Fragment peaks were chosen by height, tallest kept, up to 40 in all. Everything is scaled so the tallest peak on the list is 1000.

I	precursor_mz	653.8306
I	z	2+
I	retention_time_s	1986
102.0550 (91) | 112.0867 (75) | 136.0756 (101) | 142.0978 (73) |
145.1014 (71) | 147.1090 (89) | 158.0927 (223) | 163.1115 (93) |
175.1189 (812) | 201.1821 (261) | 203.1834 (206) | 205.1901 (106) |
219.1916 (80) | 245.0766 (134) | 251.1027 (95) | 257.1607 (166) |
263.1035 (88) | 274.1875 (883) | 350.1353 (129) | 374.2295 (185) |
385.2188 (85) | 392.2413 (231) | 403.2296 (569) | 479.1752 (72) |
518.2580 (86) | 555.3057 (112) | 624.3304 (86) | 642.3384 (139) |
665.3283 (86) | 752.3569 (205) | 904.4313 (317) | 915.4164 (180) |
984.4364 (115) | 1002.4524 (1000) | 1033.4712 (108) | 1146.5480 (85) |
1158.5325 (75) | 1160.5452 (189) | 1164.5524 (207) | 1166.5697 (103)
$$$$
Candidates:
1. (+304.21)-SYSFDEVR (99%)
Modified residues: an iTRAQ 8-plex tag on the N-terminus
Chemical formula: C51[13C]7H87N14[15N]O19
Precursor mass error: -3.2 ppm
Cleavages seen: 7 of 7
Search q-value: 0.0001
Interpreted peaks:
m/z 102.0550: imm(E)
m/z 112.0867: imm(R-NH3)
m/z 136.0756: imm(Y)
m/z 158.0927: y1-NH3
m/z 175.1189: y1
m/z 245.0766: internal-DE
m/z 251.1027: internal-YS
m/z 257.1607: y2-NH3
m/z 263.1035: internal-FD
m/z 274.1875: y2
m/z 350.1353: internal-SFD
m/z 385.2188: y3-H2O
m/z 392.2413: b1
m/z 403.2296: y3
m/z 479.1752: internal-SFDE
m/z 518.2580: y4
m/z 555.3057: b2
m/z 624.3304: b3-H2O
m/z 642.3384: b3
m/z 665.3283: y5
m/z 752.3569: y6
m/z 904.4313: b5
m/z 915.4164: y7
m/z 1033.4712: b6

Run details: Derived from Capra hircus. Recorded for this sample: strain: Anhui white goat; material: ovary; itraq mix: prepubertal and pubertal ovaries. Protease for the digest: trypsin. The mass spectrometer used for acquisition was Q Exactive HF.